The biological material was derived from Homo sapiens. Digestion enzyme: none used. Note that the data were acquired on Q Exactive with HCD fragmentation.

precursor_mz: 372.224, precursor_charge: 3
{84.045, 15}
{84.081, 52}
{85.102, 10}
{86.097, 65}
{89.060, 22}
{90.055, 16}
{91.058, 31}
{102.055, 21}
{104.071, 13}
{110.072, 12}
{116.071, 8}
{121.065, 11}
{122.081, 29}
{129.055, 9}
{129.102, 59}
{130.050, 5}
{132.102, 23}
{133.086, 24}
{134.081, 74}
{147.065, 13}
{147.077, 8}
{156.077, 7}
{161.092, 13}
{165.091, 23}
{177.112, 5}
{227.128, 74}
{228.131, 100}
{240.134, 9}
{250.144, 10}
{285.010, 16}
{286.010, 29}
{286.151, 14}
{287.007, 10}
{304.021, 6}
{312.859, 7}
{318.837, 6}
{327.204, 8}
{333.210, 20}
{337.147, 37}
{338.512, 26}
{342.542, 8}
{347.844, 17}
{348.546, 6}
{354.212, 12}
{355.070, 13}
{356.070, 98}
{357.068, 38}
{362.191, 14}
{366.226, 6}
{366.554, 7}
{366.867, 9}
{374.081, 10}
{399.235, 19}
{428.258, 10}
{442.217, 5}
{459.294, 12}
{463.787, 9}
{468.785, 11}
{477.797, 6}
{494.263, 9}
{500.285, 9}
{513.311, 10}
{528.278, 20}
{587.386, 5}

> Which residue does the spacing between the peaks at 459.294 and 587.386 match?
Measured gap 128.092 versus residue mass 128.095: a match to lysine (K).

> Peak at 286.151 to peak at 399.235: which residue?
The separation is 113.084, consistent with leucine or isoleucine (L/I) at residue mass 113.084.

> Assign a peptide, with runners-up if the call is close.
{"RELEKAKVAA": 0.99}

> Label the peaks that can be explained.
84.05 is imm(E-H2O) | 84.08 is imm(K-NH3) | 86.10 is imm(L/I) | 90.06 is y(1) | 102.06 is imm(E) | 161.09 is y(2) | 286.15 is b(2) | 366.23 is precursor-H2O^3 | 366.55 is precursor-NH3^3 | 399.24 is b(3) | 428.26 is b(7)^2 | 459.29 is y(5) | 468.79 is b(8)-H2O^2 | 477.80 is b(8)^2 | 500.29 is a(4) | 513.31 is b(9)^2 | 528.28 is b(4) | 587.39 is y(6)